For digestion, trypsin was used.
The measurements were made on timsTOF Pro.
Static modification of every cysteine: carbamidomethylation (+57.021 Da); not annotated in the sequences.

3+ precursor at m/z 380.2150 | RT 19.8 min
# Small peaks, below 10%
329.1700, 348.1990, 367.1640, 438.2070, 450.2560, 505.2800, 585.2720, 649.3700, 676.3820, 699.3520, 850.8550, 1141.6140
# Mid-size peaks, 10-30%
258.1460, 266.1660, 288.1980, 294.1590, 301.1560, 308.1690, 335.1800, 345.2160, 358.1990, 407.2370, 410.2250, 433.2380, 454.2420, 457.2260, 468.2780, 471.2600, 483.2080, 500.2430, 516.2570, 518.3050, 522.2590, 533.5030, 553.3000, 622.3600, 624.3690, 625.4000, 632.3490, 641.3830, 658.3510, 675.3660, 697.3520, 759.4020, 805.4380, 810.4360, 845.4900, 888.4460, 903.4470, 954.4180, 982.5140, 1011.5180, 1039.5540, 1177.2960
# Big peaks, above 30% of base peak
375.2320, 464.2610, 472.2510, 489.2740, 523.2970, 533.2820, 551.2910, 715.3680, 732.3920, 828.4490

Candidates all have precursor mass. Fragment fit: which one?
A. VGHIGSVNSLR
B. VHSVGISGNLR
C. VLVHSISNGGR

A = VGHIGSVNSLR.

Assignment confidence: 0.99
Annotated peaks:
288.1980  y_2+
294.1590  b_3+
308.1690  internal GHI
358.1990  y_3-NH3+
375.2320  y_3+
407.2370  b_4+
464.2610  b_5+
471.2600  y_4-H2O+
472.2510  y_4-NH3+
489.2740  y_4+
523.2970  a_6+
533.2820  b_6-H2O+
551.2910  b_6+
632.3490  b_7-H2O+
658.3510  y_6-NH3+
675.3660  y_6+
715.3680  y_7-NH3+
732.3920  y_7+
828.4490  y_8-NH3+
845.4900  y_8+
1039.5540  y_10+